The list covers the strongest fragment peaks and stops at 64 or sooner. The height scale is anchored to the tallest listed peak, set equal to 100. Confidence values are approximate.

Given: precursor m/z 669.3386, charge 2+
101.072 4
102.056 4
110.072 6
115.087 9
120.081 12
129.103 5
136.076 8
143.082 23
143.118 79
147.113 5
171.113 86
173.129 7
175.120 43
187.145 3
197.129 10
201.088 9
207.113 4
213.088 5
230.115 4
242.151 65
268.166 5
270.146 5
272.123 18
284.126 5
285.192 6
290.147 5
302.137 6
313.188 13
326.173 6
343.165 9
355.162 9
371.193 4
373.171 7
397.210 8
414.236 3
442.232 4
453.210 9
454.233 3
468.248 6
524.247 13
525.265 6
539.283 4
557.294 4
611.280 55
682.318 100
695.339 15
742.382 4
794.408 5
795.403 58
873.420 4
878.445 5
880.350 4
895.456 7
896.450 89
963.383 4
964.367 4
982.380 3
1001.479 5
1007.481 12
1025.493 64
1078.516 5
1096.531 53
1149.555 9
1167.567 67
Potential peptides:
1. AVAAETLASAYDR [almost certain]
Molecular formula: C57H92N16O21; Precursor error: +0.3 ppm; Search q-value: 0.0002; Protein: Tryptophan--tRNA ligase (trpS2, A0ABY3YZN8); Precursor neutral mass: 1336.663 Da
Peak annotations: 175.120 y1+, 290.147 y2+, 453.210 y3+, 524.247 y4+, 611.280 y5+, 682.318 y6+, 795.403 y7+, 896.450 y8+, 1025.493 y9+, 1096.531 y10+, 1167.567 y11+, 171.113 b2+, 242.151 b3+, 313.188 b4+, 442.232 b5+, 878.445 y8-H2O+, 1007.481 y9-H2O+, 1078.516 y10-H2O+, 1149.555 y11-H2O+, 525.265 b6-H2O+, 143.118 a2+, 285.192 a4+, 414.236 a5+, 115.087 int. AA-CO, 143.082 int. AA, 201.088 int. AE, 230.115 int. ASA, 272.123 int. AAE, 284.126 int. AET-H2O, 302.137 int. AET, 371.193 int. VAAE, 373.171 int. AAET, 102.056 imm(E), 136.076 imm(Y)

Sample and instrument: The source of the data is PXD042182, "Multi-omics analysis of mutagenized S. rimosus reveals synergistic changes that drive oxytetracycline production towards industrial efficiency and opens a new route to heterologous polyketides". The material is from Streptomyces rimosus subsp. rimosus. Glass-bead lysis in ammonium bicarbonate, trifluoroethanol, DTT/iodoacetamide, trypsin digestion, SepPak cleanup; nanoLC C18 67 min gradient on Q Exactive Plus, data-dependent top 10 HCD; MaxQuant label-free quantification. Recorded for this sample: material: cells. The protease here was trypsin. Peaks come from MaxQuant's processed lists, in which most multiply charged fragments are given as 1+.